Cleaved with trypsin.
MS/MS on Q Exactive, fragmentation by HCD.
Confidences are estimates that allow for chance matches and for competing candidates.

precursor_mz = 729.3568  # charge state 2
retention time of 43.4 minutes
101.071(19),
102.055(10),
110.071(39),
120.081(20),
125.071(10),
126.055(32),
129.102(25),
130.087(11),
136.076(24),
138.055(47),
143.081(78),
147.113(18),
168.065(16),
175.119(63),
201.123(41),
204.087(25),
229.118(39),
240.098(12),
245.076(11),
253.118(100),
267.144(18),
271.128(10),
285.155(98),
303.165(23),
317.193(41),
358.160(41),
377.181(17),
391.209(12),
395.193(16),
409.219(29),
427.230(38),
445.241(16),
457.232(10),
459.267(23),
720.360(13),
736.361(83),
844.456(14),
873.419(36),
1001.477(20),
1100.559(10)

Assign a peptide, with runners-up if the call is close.
DLEVQHPTESFR
Conf.: 99%
Lower-ranked matches: n/a

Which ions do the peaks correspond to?
mz,ion
175.12,y1
409.22,y3
736.36,y6
873.42,y7
1001.48,y8
229.12,b2
358.16,b3
457.23,b4
391.21,y3-H2O
201.12,a2
101.07,Q immonium
102.06,E immonium
110.07,H immonium
120.08,F immonium

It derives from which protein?
Smallminded, isoform A (smid, Q9VS62), residues 240 to 251.

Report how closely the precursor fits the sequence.
The deviation from the calculated m/z of 729.3546 is +3.0 ppm.

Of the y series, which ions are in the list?
y1, y3, y6, y7 and y8.